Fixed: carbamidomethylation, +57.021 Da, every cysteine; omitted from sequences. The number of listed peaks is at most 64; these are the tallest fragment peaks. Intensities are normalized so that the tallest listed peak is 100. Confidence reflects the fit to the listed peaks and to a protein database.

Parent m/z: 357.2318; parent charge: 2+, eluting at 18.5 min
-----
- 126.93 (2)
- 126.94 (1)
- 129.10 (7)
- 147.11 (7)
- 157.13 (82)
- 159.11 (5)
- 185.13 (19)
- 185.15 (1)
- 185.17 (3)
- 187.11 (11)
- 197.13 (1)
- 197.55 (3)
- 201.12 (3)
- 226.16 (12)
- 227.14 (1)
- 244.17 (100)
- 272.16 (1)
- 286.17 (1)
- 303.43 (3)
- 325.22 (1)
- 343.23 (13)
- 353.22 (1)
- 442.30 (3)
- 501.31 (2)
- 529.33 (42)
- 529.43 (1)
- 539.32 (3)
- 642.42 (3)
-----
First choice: ALSVVPK
Estimated probability: 0.65
Alternatives: AISVVPK (0.30)
Precursor neutral mass: 712.449 Da
Annotation for the leading candidate:
- 129.10: y1-H2O+
- 147.11: y1+
- 157.13: a2+
- 159.11: int SV-CO
- 185.13: b2+
- 187.11: int SV
- 197.13: int VP
- 201.12: int LS
- 226.16: y2-H2O+
- 227.14: y2-NH3+
- 244.17: y2+
- 272.16: b3+
- 286.17: int SVV
- 325.22: y3-H2O+
- 343.23: y3+
- 353.22: b4-H2O+
- 442.30: y4+
- 529.33: y5+
- 642.42: y6+

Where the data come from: Protein digestion was performed with trypsin. Fragmentation type: HCD.